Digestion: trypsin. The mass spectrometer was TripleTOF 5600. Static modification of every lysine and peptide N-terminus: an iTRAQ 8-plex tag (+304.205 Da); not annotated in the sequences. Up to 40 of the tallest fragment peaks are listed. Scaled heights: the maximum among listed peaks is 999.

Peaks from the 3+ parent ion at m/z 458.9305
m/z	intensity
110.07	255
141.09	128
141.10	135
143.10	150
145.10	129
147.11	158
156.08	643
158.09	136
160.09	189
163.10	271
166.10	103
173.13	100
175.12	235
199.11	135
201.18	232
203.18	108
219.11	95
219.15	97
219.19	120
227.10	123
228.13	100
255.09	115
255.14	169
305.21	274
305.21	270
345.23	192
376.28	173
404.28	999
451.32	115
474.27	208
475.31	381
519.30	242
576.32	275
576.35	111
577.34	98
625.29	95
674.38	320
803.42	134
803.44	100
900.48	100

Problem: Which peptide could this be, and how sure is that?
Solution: {"VAPESIEGLR": "99%"}

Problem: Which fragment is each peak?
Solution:
m/z 158.09: y1-NH3
m/z 175.12: y1
m/z 345.23: y3
m/z 376.28: a1
m/z 404.28: b1
m/z 474.27: y4
m/z 475.31: b2
m/z 674.38: y6
m/z 803.42: y7
m/z 900.48: y8